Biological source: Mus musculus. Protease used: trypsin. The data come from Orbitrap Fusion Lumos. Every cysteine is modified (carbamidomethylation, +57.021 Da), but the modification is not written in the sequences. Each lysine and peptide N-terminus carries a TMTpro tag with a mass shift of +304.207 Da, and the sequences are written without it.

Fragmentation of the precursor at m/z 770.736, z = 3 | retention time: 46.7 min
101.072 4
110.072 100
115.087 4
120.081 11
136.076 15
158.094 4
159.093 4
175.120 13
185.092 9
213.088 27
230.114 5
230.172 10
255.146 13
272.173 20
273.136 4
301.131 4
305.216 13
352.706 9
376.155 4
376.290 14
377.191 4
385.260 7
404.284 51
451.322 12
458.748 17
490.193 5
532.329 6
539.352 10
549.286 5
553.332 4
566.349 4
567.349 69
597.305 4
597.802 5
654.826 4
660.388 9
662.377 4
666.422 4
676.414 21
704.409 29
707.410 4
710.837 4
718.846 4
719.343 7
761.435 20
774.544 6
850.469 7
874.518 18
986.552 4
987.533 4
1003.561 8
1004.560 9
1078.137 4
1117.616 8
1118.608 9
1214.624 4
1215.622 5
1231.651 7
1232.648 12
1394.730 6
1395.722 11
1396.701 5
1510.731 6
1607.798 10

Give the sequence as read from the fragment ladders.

Charge 3+ and m/z 770.736 put the neutral mass of the precursor at 2309.186 Da.

y fragments, read from the C-terminus, starting with one water and one proton (19.018):
y1 175.120: +156.102 = R
y2 272.173: +97.053 = P
y3 385.260: +113.087 = L/I
y4 532.329: +147.069 = F
y5 660.388: +128.059 = Q
y6 761.435: +101.047 = T
y7 874.518: +113.083 = L/I
y8 1003.561: +129.043 = E
y9 1117.616: +114.055 = N
y10 1231.651: +114.035 = N
Step from the last y ion to MH+: 1078.54 = a gap (residues unknown)

For the b series, read from the N-terminus and start from a proton (1.007):
b1 404.284: +403.277 = V with the terminal +304.21
b2 567.349: +163.065 = Y
b3 704.409: +137.060 = H

b 704.409 plus y 1231.651 differs from the neutral mass plus two protons by 375.14 = a gap (residues unknown)

What the steps support is VYH[375.14 Da]NNELTQFLPR; they leave the rest open. Read L as L or I.

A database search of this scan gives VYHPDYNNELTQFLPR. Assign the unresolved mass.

Gap 375.14 -> PDY (375.143)
Calculated mass 2309.177 Da; observed 2309.186 Da.

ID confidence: very high, 99%
Fragment assignments: 101.072 is Q immonium, 110.072 is H immonium, 120.081 is F immonium, 136.076 is Y immonium, 158.094 is y1-17, 175.120 is y1, 185.092 is PD-28 internal, 213.088 is PD internal, 230.114 is TQ internal, 255.146 is y2-17, 272.173 is y2, 273.136 is YH-28 internal, 301.131 is YH internal, 305.216 is intact tag, 352.706 is b3^2, 376.155 is PDY internal, 376.290 is a1, 385.260 is y3, 404.284 is b1, 458.748 is b5^2, 490.193 is PDYN internal, 532.329 is y4, 539.352 is a2, 567.349 is b2, 597.305 is b7^2, 597.802 is b7^2 M+1, 660.388 is y5, 676.414 is a3, 704.409 is b3, 718.846 is b9^2, 761.435 is y6, 874.518 is y7, 1003.561 is y8, 1004.560 is y8 M+1, 1117.616 is y9, 1214.624 is y10-17, 1215.622 is y10-17 M+1, 1231.651 is y10